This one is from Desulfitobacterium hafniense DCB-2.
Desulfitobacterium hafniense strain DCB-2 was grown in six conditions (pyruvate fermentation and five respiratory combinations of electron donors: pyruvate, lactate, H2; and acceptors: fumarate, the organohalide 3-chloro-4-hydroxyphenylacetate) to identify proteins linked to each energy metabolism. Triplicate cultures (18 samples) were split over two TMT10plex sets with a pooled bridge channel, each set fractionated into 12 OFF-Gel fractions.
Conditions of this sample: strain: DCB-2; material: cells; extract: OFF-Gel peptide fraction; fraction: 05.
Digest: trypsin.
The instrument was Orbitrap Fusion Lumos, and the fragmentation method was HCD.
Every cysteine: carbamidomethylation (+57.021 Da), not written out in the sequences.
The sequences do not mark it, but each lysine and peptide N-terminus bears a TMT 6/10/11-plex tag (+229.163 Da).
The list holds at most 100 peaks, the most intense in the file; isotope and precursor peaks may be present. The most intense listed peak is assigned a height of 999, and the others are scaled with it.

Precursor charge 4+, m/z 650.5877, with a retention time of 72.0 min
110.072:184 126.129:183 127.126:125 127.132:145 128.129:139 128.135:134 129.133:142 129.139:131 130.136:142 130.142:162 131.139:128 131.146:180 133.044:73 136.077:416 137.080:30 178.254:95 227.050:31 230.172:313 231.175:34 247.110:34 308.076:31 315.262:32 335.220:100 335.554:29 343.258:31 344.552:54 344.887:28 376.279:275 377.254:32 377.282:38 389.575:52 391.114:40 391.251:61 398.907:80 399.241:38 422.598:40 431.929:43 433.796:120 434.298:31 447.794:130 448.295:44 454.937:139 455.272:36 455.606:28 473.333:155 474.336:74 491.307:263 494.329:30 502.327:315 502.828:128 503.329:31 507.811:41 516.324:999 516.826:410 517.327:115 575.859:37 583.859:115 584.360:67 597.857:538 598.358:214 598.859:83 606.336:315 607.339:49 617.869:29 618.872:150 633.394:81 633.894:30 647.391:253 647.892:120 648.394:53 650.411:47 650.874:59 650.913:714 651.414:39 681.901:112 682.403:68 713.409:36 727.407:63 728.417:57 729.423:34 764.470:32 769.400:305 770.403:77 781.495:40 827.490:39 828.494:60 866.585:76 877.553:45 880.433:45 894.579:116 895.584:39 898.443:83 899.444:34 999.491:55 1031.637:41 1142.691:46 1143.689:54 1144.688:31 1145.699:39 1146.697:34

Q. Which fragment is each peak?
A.
  376.279 y_1 +K
  491.307 y_2 +D
  606.336 y_3 +D
  769.400 y_4 +Y
  898.443 y_5 +E
  999.491 y_6 +T
  781.495 b_5
  391.251 b_5++
  894.579 b_6 +L
  447.794 b_6++
  1031.637 b_7 +H
  516.324 b_7++
  344.552 b_7+++
  597.857 b_8++ +Y
  398.907 b_8+++
  647.391 b_9++ +V
  431.929 b_9+++
  727.407 b_10++ +C
  880.433 y_5-H2O
  764.470 b_5-NH3
  877.553 b_6-NH3
  507.811 b_7-NH3++
  866.585 a_6
  308.076 int. CM[Oxidation]
  110.072 imm(H)
  133.044 imm(C(cam))
  136.077 imm(Y)
  230.172 intact tag
  126.129 tag reporter
  127.126 tag reporter
  127.132 tag reporter
  128.129 tag reporter
  128.135 tag reporter
  129.133 tag reporter
  129.139 tag reporter
  130.136 tag reporter
  130.142 tag reporter
  131.139 tag reporter
  131.146 tag reporter
  137.080 imm(Y) isotope
  231.175 intact tag isotope
  344.887 b_7+++ isotope
  377.282 y_1 isotope
  399.241 b_8+++ isotope
  448.295 b_6++ isotope
  516.826 b_7++ isotope
  517.327 b_7++ 2nd isotope
  598.358 b_8++ isotope
  598.859 b_8++ 2nd isotope
  607.339 y_3 isotope
  647.892 b_9++ isotope
  648.394 b_9++ 2nd isotope
  770.403 y_4 isotope
  895.584 b_6 isotope
  899.444 y_5 isotope

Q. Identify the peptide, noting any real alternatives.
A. GRPLQLHYVCM[Oxidation]TEYDDK (0.99)

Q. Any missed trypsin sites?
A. The peptide contains none.